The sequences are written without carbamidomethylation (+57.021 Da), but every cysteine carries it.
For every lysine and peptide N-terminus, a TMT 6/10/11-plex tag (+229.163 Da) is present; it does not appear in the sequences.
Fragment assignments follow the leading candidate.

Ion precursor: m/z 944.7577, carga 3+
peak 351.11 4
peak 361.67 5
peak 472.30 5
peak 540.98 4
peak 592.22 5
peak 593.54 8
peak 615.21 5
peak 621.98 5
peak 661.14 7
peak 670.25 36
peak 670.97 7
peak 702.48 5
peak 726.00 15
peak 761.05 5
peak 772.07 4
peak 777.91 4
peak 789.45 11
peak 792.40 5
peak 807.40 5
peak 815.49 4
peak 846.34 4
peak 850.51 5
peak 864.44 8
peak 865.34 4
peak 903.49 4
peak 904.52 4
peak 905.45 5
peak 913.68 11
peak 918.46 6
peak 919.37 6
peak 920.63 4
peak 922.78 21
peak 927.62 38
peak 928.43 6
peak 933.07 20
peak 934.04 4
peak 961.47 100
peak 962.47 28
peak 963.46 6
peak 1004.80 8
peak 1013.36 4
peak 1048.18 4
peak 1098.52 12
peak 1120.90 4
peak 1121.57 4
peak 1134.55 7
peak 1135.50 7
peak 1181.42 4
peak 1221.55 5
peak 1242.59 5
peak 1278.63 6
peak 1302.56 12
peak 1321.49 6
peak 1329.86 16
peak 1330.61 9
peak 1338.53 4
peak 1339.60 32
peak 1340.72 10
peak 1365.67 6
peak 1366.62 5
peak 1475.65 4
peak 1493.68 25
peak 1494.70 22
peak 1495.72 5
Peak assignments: 961.47 -> y_10 | 927.62 -> b_19-18^2+ | 670.25 -> y_14^2+ | 1339.60 -> y_14 | 962.47 -> y_10 isotope | 1493.68 -> b_15 | 1494.70 -> b_15 isotope | 1329.86 -> b_28^2+ | 1098.52 -> y_11 | 789.45 -> b_7 | 1340.72 -> y_14 isotope | 864.44 -> y_9 | 1134.55 -> b_11 | 1278.63 -> b_13 | 1365.67 -> b_14 | 592.22 -> y_6 | 1242.59 -> y_13 | 1221.55 -> b_12 | 615.21 -> b_5 | 1366.62 -> b_14 isotope | 905.45 -> a_9 | 807.40 -> y_8 | 702.48 -> b_6 | 777.91 -> y_16^2+ | 1475.65 -> b_15-18 | 865.34 -> y_9 isotope | 1181.42 -> y_26^2+ | 815.49 -> b_17-18^2+
First choice: PGSGSSSGSSNSGSQPGSHPGSQSGSGER
Confidence: 0.99
Elemental formula: C106[13C]4H175N38[15N]O49; Precursor mass error: +0.3 ppm; Bond coverage: 16 of 28; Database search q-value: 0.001; Species: Homo sapiens; Order not shown by the fragments: P1-S3, G4-S5, G8-N11, G17-S18, S22-Q23, S24-E28

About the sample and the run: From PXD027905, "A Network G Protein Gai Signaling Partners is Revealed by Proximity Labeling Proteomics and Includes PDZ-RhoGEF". The material is from Homo sapiens. Digestion protease: trypsin. MS instrument: Orbitrap Fusion | fragmentation: CID. Expect fragment mass errors of up to 0.5 m/z.